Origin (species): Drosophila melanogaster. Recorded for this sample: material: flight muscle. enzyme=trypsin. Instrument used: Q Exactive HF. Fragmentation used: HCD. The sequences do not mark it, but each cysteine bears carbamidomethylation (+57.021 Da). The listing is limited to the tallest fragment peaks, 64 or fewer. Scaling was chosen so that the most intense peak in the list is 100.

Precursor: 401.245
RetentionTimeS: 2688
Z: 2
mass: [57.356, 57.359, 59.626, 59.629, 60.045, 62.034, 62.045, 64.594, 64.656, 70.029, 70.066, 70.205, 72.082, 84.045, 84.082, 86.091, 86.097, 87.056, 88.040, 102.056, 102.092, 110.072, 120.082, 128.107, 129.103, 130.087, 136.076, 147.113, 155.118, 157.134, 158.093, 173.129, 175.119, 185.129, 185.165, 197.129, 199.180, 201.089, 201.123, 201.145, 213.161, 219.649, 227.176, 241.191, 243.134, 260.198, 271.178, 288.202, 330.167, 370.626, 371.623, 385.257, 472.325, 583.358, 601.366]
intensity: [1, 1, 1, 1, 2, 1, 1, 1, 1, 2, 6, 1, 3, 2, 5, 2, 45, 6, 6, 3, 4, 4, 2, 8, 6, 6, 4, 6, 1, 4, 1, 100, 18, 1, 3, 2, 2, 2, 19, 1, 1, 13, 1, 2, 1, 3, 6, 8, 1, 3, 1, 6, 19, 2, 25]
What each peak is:
m/z 175.119: y1+
m/z 288.202: y2+
m/z 472.325: y4+
m/z 601.366: y5+
m/z 201.123: b2+
m/z 330.167: b3+
m/z 158.093: y1-NH3+
m/z 271.178: y2-NH3+
m/z 583.358: y5-H2O+
m/z 60.045: a1+
m/z 173.129: a2+
m/z 157.134: internal AI-CO
m/z 185.129: internal AI
m/z 199.180: internal II-CO
m/z 201.089: internal EA
m/z 227.176: internal II
m/z 243.134: internal LE
m/z 84.045: imm E-H2O
m/z 86.097: imm L/I
m/z 102.056: imm E
ID: SLEAIIR
Certainty: 75%
Runners-up: none
Measured neutral mass: 800.475 Da